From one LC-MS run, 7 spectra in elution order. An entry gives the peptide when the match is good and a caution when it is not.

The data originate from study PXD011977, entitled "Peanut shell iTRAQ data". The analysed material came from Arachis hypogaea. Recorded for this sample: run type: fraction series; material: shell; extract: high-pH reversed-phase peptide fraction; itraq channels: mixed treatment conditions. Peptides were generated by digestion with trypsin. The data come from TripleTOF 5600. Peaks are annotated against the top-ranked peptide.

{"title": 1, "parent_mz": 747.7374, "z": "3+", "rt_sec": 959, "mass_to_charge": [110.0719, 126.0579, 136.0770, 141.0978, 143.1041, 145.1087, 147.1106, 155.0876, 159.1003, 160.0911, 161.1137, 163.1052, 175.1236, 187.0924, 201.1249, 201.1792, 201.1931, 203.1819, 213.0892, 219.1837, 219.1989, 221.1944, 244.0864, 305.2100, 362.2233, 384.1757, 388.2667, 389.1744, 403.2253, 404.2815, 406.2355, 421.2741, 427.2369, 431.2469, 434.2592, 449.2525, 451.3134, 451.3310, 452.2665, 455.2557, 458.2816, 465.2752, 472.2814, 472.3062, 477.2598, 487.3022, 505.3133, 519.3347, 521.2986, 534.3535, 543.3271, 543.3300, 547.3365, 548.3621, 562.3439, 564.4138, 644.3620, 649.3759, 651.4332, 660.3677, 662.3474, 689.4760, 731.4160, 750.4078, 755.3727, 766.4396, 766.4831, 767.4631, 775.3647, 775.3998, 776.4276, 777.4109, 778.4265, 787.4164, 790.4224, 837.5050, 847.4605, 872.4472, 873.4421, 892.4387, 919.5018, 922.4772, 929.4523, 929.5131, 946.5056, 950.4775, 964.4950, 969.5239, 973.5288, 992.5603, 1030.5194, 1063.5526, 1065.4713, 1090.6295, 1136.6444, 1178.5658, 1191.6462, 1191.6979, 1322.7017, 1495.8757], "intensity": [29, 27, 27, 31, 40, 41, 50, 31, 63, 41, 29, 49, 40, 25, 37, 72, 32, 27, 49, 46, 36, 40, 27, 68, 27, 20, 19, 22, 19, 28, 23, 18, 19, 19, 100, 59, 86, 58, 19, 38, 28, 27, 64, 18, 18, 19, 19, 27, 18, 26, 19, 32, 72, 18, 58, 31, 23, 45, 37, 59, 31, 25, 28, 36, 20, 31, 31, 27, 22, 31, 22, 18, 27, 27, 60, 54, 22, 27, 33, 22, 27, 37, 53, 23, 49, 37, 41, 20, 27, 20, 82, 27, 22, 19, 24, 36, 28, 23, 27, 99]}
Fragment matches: 451.3134 -> y1+ | 651.4332 -> y3+ | 434.2592 -> b1+ | 547.3365 -> b2+ | 790.4224 -> b4+ | 964.4950 -> b6+ | 1063.5526 -> b7+ | 1178.5658 -> b8+ | 644.3620 -> b3-H2O+ | 519.3347 -> a2+ | 305.2100 -> whole tag
Peptide call: [+304.2054]-EIN[+0.9840]QSSVDQVANSLK[+304.2054], probability 40%; alternatively [+304.2054]-EINQ[+0.9840]SSVDQVANSLK[+304.2054], probability 15%
Same sequence; the site is what is uncertain.
Observed mass: 2240.190 Da

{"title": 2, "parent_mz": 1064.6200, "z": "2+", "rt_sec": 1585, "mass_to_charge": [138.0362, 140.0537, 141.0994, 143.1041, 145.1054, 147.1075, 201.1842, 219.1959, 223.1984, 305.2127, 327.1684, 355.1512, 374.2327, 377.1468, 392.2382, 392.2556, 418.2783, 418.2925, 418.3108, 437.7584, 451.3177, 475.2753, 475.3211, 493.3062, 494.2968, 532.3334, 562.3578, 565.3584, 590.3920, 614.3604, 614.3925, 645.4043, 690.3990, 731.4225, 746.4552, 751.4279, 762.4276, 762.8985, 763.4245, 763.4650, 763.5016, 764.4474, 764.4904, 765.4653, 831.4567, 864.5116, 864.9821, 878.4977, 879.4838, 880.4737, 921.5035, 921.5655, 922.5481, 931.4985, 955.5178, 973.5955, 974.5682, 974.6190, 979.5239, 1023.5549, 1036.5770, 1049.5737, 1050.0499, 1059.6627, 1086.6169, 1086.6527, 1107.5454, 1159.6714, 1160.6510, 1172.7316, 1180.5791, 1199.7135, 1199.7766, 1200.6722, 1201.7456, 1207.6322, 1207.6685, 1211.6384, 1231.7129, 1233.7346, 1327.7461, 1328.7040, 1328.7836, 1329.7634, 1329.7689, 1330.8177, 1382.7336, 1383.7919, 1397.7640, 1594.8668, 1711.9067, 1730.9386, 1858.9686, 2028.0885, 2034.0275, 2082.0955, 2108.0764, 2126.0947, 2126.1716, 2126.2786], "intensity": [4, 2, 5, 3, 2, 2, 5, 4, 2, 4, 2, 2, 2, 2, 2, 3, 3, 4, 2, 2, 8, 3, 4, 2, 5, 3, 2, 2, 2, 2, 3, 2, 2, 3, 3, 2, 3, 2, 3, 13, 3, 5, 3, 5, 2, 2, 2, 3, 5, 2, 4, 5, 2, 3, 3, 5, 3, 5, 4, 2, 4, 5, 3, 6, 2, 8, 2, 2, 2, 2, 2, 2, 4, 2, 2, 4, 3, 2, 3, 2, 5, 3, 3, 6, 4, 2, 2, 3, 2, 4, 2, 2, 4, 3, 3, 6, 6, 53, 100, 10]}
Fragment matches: 451.3177 -> y1+ | 614.3925 -> y2+ | 751.4279 -> y3+ | 864.5116 -> y4+ | 1036.5770 -> y6+ | 1397.7640 -> y9+ | 763.4245 -> y10++ | 418.2925 -> b1+ | 475.3211 -> b2+ | 532.3334 -> b3+ | 731.4225 -> b5+ | 878.4977 -> b6+ | 1207.6685 -> b9+ | 305.2127 -> whole tag
Peptide call: [+304.2054]-IGGAQFTLN[+0.9840]GIHYK[+304.2054], probability 75%
Observed mass: 2127.225 Da

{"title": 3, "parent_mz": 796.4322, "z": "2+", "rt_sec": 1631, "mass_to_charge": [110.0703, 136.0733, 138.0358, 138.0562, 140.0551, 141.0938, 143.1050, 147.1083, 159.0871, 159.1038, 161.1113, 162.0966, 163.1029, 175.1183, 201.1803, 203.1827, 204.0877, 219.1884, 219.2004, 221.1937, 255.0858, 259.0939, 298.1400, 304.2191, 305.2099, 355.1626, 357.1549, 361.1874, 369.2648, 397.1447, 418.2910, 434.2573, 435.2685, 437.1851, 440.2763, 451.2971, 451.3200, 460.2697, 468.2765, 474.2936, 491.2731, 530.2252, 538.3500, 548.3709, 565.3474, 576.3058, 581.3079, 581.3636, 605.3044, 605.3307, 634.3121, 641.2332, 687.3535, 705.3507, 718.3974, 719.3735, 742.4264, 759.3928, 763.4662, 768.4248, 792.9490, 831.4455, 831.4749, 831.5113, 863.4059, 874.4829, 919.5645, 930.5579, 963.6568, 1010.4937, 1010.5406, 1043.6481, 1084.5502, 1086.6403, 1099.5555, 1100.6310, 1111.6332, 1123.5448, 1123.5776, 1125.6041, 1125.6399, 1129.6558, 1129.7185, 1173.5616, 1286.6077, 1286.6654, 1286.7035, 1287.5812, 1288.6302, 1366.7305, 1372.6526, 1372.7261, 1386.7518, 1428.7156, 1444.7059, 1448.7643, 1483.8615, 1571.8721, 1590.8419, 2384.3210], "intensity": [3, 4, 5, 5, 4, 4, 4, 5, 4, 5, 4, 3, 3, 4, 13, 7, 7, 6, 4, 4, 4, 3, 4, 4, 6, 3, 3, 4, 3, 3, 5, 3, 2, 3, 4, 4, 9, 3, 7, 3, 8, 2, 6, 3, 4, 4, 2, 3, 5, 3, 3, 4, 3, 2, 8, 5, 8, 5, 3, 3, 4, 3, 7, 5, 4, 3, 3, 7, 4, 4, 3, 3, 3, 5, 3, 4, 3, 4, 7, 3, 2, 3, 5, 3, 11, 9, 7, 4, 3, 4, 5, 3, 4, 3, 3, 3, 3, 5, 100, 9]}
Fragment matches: 175.1183 -> y1+ | 576.3058 -> y6+ | 705.3507 -> y7+ | 863.4059 -> y9+ | 1010.4937 -> y10+ | 1123.5776 -> y11+ | 468.2765 -> b1+ | 581.3636 -> b2+ | 687.3535 -> y7-H2O+ | 1084.5502 -> b7-H2O+ | 440.2763 -> a1+ | 1590.8419 -> prec+ | 136.0733 -> Imm-Y | 305.2099 -> whole tag
Peptide call: [+304.2054]-YLFSAESVASGR with an M+1 precursor, probability 70%
Observed mass: 1590.850 Da (M+1 peak)

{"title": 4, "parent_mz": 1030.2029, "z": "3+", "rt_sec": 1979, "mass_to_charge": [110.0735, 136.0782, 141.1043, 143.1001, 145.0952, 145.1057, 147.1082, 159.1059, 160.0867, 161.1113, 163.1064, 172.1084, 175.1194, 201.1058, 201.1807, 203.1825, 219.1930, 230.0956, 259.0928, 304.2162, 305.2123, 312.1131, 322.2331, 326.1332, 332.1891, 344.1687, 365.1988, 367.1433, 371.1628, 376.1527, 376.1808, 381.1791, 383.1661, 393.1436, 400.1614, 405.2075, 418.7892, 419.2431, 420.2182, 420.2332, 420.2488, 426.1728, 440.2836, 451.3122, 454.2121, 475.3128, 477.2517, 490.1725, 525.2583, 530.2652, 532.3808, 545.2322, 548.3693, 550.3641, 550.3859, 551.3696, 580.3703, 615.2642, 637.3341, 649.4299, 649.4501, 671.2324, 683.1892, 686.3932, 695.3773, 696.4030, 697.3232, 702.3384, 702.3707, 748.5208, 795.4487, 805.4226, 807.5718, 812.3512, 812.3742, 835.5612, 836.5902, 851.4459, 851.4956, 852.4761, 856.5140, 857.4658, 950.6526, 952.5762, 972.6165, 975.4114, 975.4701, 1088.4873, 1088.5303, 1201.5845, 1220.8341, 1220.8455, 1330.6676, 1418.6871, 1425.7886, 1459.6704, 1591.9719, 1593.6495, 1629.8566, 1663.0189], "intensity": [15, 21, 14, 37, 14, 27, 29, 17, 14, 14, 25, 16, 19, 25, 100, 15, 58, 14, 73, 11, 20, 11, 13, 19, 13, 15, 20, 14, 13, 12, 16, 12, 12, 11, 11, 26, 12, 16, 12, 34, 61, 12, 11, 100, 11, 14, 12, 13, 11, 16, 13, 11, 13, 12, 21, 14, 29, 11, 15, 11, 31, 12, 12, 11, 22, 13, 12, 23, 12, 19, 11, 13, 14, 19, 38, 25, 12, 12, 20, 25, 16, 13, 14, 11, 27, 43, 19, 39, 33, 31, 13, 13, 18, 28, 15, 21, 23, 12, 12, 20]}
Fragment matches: 451.3122 -> y1+ | 550.3859 -> y2+ | 649.4501 -> y3+ | 748.5208 -> y4+ | 835.5612 -> y5+ | 972.6165 -> y6+ | 686.3932 -> y10++ | 1629.8566 -> y12+ | 420.2332 -> b1+ | 477.2517 -> b2+ | 812.3742 -> b5+ | 975.4114 -> b6+ | 1088.5303 -> b7+ | 1201.5845 -> b8+ | 1330.6676 -> b9+ | 1459.6704 -> b10+ | 110.0735 -> Imm-H | 136.0782 -> Imm-Y | 305.2123 -> whole tag
Peptide call: [+304.2054]-N[+0.9840]GYGDYLIEEEEGINDHSVVVK[+304.2054], probability 80%
Observed mass: 3087.587 Da

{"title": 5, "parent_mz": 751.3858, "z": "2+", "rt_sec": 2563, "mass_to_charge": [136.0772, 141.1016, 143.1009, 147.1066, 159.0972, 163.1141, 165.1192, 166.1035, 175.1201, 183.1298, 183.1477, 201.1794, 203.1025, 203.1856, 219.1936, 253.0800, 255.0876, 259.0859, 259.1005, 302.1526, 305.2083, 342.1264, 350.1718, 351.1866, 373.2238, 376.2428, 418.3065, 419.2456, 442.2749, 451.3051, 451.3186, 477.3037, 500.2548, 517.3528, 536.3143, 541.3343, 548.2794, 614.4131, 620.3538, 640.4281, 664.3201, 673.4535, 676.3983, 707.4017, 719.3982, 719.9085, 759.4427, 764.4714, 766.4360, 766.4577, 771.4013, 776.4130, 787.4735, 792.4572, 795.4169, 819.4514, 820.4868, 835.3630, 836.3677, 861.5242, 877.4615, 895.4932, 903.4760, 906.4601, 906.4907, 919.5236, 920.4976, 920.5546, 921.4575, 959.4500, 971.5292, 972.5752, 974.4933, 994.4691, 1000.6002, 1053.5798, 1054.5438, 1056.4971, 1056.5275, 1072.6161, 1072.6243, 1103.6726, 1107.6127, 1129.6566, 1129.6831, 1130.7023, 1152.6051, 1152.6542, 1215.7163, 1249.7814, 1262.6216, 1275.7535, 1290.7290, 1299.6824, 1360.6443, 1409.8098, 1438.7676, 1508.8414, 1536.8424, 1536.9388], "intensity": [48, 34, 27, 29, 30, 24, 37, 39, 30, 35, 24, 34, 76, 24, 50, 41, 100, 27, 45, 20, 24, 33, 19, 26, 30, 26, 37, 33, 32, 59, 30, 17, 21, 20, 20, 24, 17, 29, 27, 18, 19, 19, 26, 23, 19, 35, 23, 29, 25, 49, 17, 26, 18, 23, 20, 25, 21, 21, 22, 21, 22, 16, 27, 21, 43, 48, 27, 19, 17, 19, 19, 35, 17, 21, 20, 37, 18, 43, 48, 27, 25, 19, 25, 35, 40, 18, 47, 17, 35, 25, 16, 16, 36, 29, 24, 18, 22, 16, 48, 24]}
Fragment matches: none
Peptide call: no reliable match
Observed mass: 1500.757 Da

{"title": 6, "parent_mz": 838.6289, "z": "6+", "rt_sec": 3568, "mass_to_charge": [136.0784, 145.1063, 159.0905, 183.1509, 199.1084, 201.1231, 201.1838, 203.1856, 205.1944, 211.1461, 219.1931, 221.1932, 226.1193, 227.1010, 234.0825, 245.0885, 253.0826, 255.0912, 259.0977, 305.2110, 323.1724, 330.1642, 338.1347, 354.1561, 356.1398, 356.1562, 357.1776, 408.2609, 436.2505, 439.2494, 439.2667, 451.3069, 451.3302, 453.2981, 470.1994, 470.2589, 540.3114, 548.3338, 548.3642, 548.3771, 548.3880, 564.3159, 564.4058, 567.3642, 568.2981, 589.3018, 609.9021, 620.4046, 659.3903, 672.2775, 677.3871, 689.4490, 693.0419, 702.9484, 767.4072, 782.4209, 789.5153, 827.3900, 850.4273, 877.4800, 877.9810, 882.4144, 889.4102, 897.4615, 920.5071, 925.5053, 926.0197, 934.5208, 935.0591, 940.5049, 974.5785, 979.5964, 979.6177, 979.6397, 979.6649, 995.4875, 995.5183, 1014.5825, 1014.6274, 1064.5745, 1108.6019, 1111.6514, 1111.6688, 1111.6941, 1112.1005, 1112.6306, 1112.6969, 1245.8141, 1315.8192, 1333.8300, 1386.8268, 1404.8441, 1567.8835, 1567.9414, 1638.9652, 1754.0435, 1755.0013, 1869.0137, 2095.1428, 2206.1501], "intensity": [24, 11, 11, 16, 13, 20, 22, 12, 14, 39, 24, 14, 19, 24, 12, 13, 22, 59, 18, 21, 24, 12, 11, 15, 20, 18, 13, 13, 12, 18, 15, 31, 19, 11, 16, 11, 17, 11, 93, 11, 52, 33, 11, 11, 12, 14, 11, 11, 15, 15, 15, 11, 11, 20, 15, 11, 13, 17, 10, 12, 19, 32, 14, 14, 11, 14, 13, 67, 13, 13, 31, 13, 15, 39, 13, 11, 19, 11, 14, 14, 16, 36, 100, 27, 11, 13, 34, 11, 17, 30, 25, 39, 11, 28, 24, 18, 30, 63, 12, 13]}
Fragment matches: 548.3771 -> y2+ | 789.5153 -> y4+ | 1014.6274 -> y6+ | 1111.6688 -> y7+ | 979.6397 -> b3+ | 567.3642 -> b5++ | 1333.8300 -> b7+ | 1404.8441 -> b8+ | 702.9484 -> b8++ | 1567.9414 -> b9+ | 1638.9652 -> b10+ | 934.5208 -> b12++ | 1112.1005 -> b15++ | 659.3903 -> y3-NH3+ | 1315.8192 -> b7-H2O+ | 925.5053 -> b12-H2O++ | 926.0197 -> b12-NH3++ | 2206.1501 -> b15-NH3+ | 323.1724 -> internal PPQ | 330.1642 -> internal ESL | 357.1776 -> internal QDI | 470.2589 -> internal QDII | 564.3159 -> internal PPQLQ | 568.2981 -> internal PLLDE | 589.3018 -> internal PGLSAY | 136.0784 -> Imm-Y | 305.2110 -> whole tag
Peptide call: [+304.2054]-K[+304.2054]IEPGLSAYADNPEEAAESLIPLLDEAQDIIPPQLQPK[+304.2054] with an M+1 precursor, probability 75%; alternatively [+304.2054]-K[+304.2054]IEPGLSAYADNPEEAAESLIPLLDEAQ[+0.9840]DIIPPQLQPK[+304.2054], probability 5%
Observed mass: 5025.730 Da (M+1 peak)

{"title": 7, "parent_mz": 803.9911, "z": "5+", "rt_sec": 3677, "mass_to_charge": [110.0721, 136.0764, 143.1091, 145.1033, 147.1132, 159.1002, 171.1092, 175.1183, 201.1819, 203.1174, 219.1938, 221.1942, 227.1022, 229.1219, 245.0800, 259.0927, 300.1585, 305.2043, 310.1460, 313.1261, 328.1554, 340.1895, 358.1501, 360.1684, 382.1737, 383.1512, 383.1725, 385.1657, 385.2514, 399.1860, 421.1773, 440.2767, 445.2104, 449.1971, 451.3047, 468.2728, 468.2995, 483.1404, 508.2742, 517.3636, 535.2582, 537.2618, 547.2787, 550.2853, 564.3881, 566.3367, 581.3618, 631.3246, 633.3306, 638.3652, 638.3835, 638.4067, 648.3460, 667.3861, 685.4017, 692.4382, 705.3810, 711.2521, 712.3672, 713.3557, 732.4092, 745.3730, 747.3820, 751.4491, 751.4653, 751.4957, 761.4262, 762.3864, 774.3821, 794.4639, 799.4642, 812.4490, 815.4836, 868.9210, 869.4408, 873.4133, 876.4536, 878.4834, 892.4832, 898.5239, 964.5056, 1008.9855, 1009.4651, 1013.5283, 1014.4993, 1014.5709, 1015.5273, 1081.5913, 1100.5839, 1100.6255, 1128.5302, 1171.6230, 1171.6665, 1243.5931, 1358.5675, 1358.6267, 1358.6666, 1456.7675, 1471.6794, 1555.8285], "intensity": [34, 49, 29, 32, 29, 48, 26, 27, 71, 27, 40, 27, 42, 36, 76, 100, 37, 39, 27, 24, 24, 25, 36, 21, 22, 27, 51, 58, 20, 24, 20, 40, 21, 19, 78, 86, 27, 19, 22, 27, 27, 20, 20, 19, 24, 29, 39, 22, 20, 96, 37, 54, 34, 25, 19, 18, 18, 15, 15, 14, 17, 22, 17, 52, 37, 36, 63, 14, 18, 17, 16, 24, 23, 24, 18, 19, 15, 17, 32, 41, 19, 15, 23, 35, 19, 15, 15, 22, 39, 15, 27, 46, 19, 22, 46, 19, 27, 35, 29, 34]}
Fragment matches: 175.1183 -> y1+ | 535.2582 -> y4+ | 648.3460 -> y5+ | 761.4262 -> y6+ | 876.4536 -> y7+ | 1013.5283 -> y8+ | 1128.5302 -> y9+ | 1243.5931 -> y10+ | 1358.6267 -> y11+ | 1471.6794 -> y12+ | 1008.9855 -> y17++ | 468.2728 -> b1+ | 581.3618 -> b2+ | 638.3835 -> b3+ | 751.4653 -> b4+ | 898.5239 -> b5+ | 1100.5839 -> b7+ | 1171.6230 -> b8+ | 631.3246 -> y5-NH3+ | 440.2767 -> a1+ | 399.1860 -> internal PTEA | 110.0721 -> Imm-H | 136.0764 -> Imm-Y
Peptide call: [+304.2054]-YIGIFSDAIDEIMPEPTEAFIDDDHDILMTQR with an M+1 precursor, probability 99%
Matched intensity: 26%
Observed mass: 4014.919 Da (M+1 peak)